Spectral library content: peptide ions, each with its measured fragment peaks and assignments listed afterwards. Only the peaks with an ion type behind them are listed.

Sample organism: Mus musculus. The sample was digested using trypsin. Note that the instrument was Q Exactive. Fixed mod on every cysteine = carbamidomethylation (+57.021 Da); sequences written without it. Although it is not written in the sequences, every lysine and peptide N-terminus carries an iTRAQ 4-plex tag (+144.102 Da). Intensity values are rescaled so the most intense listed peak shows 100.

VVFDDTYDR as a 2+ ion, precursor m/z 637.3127
	[112.087, 4.7] <imm(R-NH3)>
	[120.081, 7.0] <imm(F)>
	[136.076, 24.7] <imm(Y)>
	[145.108, 73.9] <intact tag>
	[158.092, 11.8] <y1-NH3>
	[175.119, 100.0] <y1>
	[216.182, 29.2] <a1>
	[244.177, 51.9] <b1>
	[273.119, 16.3] <y2-NH3>
	[279.097, 5.2] <internal YD>
	[290.146, 6.1] <y2>
	[332.109, 5.6] <internal DDT>
	[343.246, 22.0] <b2>
	[378.130, 7.8] <internal FDD>
	[436.182, 11.6] <y3-NH3>
	[453.209, 6.9] <y3>
	[462.320, 5.2] <a3>
	[479.177, 6.1] <internal FDDT>
	[490.315, 6.7] <b3>
	[554.257, 84.6] <y4>
	[605.343, 15.8] <b4>
	[652.256, 5.5] <y5-NH3>
	[669.284, 57.6] <y5>
	[720.369, 18.4] <b5>
	[784.311, 22.1] <y6>
	[803.405, 5.7] <b6-H2O>
	[931.379, 51.6] <y7>
	[1030.448, 74.3] <y8>
Estimated probability: 0.99

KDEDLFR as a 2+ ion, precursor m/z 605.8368
	[120.081, 22.2] <imm(F)>
	[145.108, 16.6] <intact tag>
	[158.092, 14.9] <y1-NH3>
	[175.119, 86.3] <y1>
	[305.161, 16.2] <y2-NH3>
	[322.187, 9.0] <y2>
	[388.705, 88.8] <b4++>
	[435.271, 100.0] <y3>
	[445.248, 16.7] <b5++>
	[532.334, 26.5] <b2>
	[550.298, 14.6] <y4>
	[633.381, 6.1] <a3>
	[661.378, 12.4] <b3>
	[679.341, 40.5] <y5>
	[776.404, 97.1] <b4>
	[794.367, 23.4] <y6>
	[889.487, 21.0] <b5>
Estimated probability: 0.99

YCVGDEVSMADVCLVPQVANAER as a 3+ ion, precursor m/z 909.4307
	[104.053, 7.4] <imm(M)>
	[133.043, 8.0] <imm(C(cam))>
	[136.075, 5.5] <imm(Y)>
	[175.119, 19.1] <y1>
	[187.107, 4.4] <internal VS>
	[219.080, 6.2] <internal SM>
	[226.119, 17.8] <internal PQ>
	[308.172, 4.6] <b1>
	[318.111, 4.7] <internal MAD>
	[325.187, 6.4] <internal VPQ>
	[396.222, 5.9] <internal PQVA>
	[405.144, 4.5] <internal SMAD>
	[468.203, 10.2] <b2>
	[560.280, 6.6] <y5>
	[567.273, 13.5] <b3>
	[624.293, 5.2] <b4>
	[659.346, 11.7] <y6>
	[739.321, 25.7] <b5>
	[787.406, 4.9] <y7>
	[867.433, 6.0] <y8-NH3>
	[868.362, 39.0] <b6>
	[884.459, 100.0] <y8>
	[967.430, 20.3] <b7>
	[983.525, 11.5] <y9>
	[1036.452, 22.3] <b8-H2O>
	[1054.466, 14.2] <b8>
	[1096.612, 8.5] <y10>
	[1256.637, 7.8] <y11>
	[1371.572, 6.7] <b11>
Estimated probability: 0.99